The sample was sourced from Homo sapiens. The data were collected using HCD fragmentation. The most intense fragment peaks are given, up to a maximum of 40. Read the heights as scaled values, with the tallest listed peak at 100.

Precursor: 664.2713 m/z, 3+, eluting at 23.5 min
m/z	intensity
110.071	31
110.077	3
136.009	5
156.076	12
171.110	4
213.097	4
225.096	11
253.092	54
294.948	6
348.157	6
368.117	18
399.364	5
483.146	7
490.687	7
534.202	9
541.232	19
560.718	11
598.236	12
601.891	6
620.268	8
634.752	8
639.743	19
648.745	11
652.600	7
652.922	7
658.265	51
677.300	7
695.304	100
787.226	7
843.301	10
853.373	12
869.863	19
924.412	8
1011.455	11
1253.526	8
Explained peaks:
110.07 immonium H
156.08 y1
213.10 y2
225.10 a2
253.09 b2
348.16 y8++
368.12 b3
483.15 b4
490.69 b9++
534.20 b10++
541.23 y6
560.72 b11-H2O++
598.24 b12++
639.74 b13-H2O++
658.27 precursor-H2O+++
677.30 y8-H2O
695.30 y8
843.30 b8
853.37 y10
869.86 y19++
924.41 y11
1011.46 y12
Suggested sequence: DHDDATSTHSAGTPGPSSGGH
Reliability: secure, 99%
Close rivals: nothing close
Chemical formula: C78H115N27O35; Monoisotopic mass: 1989.8049 Da; Precursor mass error: -6.4 ppm; Matched intensity: 84%; Protein match: Homeobox protein Meis2 (MEIS2, O14770); Protein positions: 220-240; Species: Homo sapiens; Neutral mass: 1989.792 Da; Residues whose order the peaks leave open: D1-H2, A5-T8, P14-G15, P16-G19